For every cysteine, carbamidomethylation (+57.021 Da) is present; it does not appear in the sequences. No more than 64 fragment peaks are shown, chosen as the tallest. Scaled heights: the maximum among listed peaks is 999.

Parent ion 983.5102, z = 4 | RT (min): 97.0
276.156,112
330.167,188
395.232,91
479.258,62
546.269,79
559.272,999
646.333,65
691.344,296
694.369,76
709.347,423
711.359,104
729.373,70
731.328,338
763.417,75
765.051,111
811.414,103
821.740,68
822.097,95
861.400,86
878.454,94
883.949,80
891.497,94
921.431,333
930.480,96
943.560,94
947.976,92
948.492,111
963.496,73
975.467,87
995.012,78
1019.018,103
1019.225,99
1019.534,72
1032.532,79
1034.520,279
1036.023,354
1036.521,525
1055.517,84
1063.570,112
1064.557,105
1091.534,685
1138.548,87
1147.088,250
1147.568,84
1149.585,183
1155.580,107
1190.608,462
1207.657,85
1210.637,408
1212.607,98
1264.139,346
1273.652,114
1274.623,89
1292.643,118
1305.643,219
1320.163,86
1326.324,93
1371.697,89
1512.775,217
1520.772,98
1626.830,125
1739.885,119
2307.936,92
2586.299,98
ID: HDLLTEPDLGVTIDLINPDTYRIDPNVLLDPADEK as its M+1 isotope, very likely, 90%
PTMs: none | Theoretical neutral mass: 3928.9946 Da | Share of listed intensity explained: 55% | Backbone bonds with an ion: 13 of 34 | Protein's organism: Homo sapiens | Precursor neutral mass: 3930.012 Da (M+1 peak) | Order not fixed by the main ion series: H1-L4, T5-E6, P7-D8, I13-L15, I16-N17, P18-D19, T20-D24, P25-D30, P31-D33, E34-K35
Fragment matches: 276.16 -> y2, 559.27 -> y5, 1210.64 -> y11, 1036.02 -> y18^2, 1149.59 -> y20^2, 1320.16 -> y23^2, 479.26 -> b4, 709.35 -> b6, 921.43 -> b8, 1034.52 -> b9, 1091.53 -> b10, 546.27 -> b10^2, 1190.61 -> b11, 646.33 -> b12^2, 930.48 -> b17^2, 1036.52 -> b19^2, 711.36 -> y13-NH3^2, 1739.89 -> y15-H2O, 691.34 -> b6-H2O, 1273.65 -> b12-H2O, 330.17 -> internal TID

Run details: Organism(s): Homo sapiens. Enzymatic digestion was performed using trypsin. How were the ions fragmented? By HCD.